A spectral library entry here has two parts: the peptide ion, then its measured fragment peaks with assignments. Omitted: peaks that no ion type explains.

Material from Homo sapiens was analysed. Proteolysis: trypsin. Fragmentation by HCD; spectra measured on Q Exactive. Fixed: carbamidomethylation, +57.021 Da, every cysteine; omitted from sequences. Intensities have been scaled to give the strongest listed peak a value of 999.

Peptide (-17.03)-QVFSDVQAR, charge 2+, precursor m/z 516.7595
120.081|999 (imm. F)
158.092|17 (y1-NH3)
175.119|107 (y1)
183.113|115 (a2)
203.066|18 (int. SD)
207.113|124 (int. FS-CO)
211.108|24 (b2)
217.097|29 (int. FS-H2O)
228.134|11 (int. VQ)
229.129|17 (y2-NH3)
235.108|55 (int. FS)
246.156|99 (y2)
302.134|11 (int. SDV)
330.180|17 (a3)
332.124|55 (int. FSD-H2O)
340.161|13 (b3-H2O)
350.134|48 (int. FSD)
356.204|14 (y3-H2O)
357.188|30 (y3-NH3)
358.175|63 (b3)
374.214|203 (y3)
427.196|15 (b4-H2O)
445.207|16 (b4)
456.255|13 (y4-NH3)
473.282|311 (y4)
542.223|22 (b5-H2O)
560.232|13 (b5)
571.282|13 (y5-NH3)
588.309|364 (y5)
657.330|45 (y6-H2O)
658.319|17 (y6-NH3)
675.340|574 (y6)
804.396|18 (y7-H2O)
805.385|30 (y7-NH3)
822.408|76 (y7)
ID confidence: very high

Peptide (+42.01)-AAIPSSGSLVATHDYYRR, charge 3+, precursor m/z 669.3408
136.075|81 (imm. Y)
157.097|29 (a2)
175.119|75 (y1)
185.092|134 (b2)
270.181|71 (a3)
298.176|50 (b3)
570.283|40 (y15^3+)
570.617|47 (y15^3+ isotope)
647.341|15 (y10^2+)
657.345|74 (y4)
719.364|36 (y12^2+)
762.879|78 (y13^2+)
797.386|13 (y14-H2O^2+)
797.887|21 (y14-NH3^2+)
806.394|135 (y14^2+)
845.916|71 (y15-H2O^2+)
846.412|117 (y15-NH3^2+)
854.920|999 (y15^2+)
902.466|12 (y16-H2O^2+)
993.452|11 (y7-NH3)
1064.484|19 (y8-NH3)
1081.512|11 (y8)
1163.561|14 (y9-NH3)
ID confidence: very high

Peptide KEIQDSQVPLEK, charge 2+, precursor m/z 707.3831
101.071|33 (imm. Q)
101.108|42 (a1)
129.102|479 (y1-H2O)
130.086|90 (y1-NH3)
147.113|163 (y1)
183.149|58 (int. PL-CO)
211.144|87 (int. PL)
240.134|232 (b2-H2O)
241.118|39 (b2-NH3)
242.150|32 (int. IQ)
258.145|231 (b2)
276.155|189 (y2)
340.186|151 (int. PLE)
353.218|54 (b3-H2O)
371.228|97 (b3)
389.239|57 (y3)
430.193|34 (int. DSQV)
468.281|53 (y4-H2O)
482.260|37 (b4-NH3)
486.291|999 (y4)
513.267|26 (b9^2+)
585.360|70 (y5)
614.313|91 (b5)
698.382|33 (p-H2O^2+)
698.875|71 (p-NH3^2+)
800.448|131 (y7)
811.392|27 (b7-H2O)
812.379|43 (b7-NH3)
829.402|151 (b7)
900.479|83 (a8)
910.461|66 (b8-H2O)
911.447|94 (b8-NH3)
915.477|189 (y8)
928.471|454 (b8)
1025.528|34 (b9)
1026.509|82 (y9-NH3)
1043.535|154 (y9)
1138.609|95 (b10)
1156.619|209 (y10)
1267.654|77 (b11)
1285.662|116 (y11)
ID confidence: very high

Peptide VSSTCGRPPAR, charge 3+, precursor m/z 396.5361
112.087|31 (imm. R-NH3)
133.043|32 (imm. C(cam))
147.076|17 (int. SS-CO)
157.108|25 (y1-H2O)
158.092|19 (y1-NH3)
159.112|107 (a2)
161.092|16 (int. ST-CO)
169.097|13 (b2-H2O)
175.071|18 (int. SS)
175.119|167 (y1)
187.107|64 (b2)
189.086|18 (int. ST)
262.085|16 (int. TC)
327.194|24 (y6^2+)
343.208|12 (y3)
351.213|17 (int. RPP)
398.697|29 (y7-NH3^2+)
407.210|52 (y7^2+)
423.234|15 (y4-NH3)
440.260|203 (y4)
449.221|24 (y8-NH3^2+)
457.734|76 (y8^2+)
492.245|21 (y9-H2O^2+)
501.249|458 (y9^2+)
535.760|79 (y10-H2O^2+)
544.765|999 (y10^2+)
579.336|14 (y5-NH3)
636.356|103 (y6-NH3)
796.386|97 (y7-NH3)
827.380|20 (b8-H2O)
845.392|11 (b8)
897.434|28 (y8-NH3)
ID confidence: very high